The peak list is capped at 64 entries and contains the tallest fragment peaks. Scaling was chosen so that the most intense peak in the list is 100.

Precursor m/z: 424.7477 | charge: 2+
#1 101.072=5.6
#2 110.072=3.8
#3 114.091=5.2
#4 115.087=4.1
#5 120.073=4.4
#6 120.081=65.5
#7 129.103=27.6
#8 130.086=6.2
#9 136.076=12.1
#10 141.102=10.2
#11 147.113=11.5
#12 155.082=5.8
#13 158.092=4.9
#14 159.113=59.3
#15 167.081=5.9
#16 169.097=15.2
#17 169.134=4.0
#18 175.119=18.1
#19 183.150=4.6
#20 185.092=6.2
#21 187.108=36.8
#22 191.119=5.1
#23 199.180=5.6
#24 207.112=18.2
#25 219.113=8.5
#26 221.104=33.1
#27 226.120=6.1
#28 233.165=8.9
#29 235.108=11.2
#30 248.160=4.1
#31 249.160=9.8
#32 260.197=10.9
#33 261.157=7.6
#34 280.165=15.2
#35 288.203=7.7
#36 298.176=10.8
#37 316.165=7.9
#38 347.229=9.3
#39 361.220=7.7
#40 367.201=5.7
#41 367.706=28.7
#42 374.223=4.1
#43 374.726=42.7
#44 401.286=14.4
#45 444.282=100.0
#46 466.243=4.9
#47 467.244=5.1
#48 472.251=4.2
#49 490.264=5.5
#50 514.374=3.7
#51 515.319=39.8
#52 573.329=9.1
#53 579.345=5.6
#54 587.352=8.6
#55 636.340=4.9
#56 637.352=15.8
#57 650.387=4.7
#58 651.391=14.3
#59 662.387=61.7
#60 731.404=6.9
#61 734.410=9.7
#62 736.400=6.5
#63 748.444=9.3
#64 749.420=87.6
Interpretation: VSFAPSLK (prob. 99%)
Mods: none; Calculated mass: 847.4804 Da; Precursor mass error: +0.6 ppm; Intensity explained: 63%; Cleavages seen: 7 of 7; Protein match: TonB-dependent siderophore receptor family protein (C7S16_0599, A0AAW9D3B9); Position in protein: 252-259; Measured neutral mass: 847.481 Da
Fragment matches: y(1) = 147.113, y(2) = 260.197, y(3) = 347.229, y(4) = 444.282, y(5) = 515.319, y(6) = 662.387, y(7) = 749.420, b(2) = 187.108, y(1)-H2O = 129.103, y(1)-NH3 = 130.086, y(5)-H2O++ = 249.160, y(7)-H2O = 731.404, b(2)-H2O = 169.097, b(3)-H2O = 316.165, a(2) = 159.113, int(PS-H2O) = 167.081, int(PS) = 185.092, int(FA-CO) = 191.119, int(SF-CO) = 207.112, int(FA) = 219.113, int(SF) = 235.108, int(PSL-H2O) = 280.165, int(PSL) = 298.176, F immonium = 120.081

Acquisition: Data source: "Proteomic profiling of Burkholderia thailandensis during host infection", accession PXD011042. Species listed for the study: Homo sapiens and Burkholderia thailandensis. Click reaction with biotin-alkyne and streptavidin enrichment; short SDS-PAGE lane cut into 10 bands, in-gel trypsin digestion; nanoLC C18 coupled to Q Exactive, data-dependent top-15, label-free spectral counting. Conditions of this sample: extract: total lysate (input); fraction: gel band 9. The peptides come from proteins digested with trypsin. These spectra were measured on Q Exactive.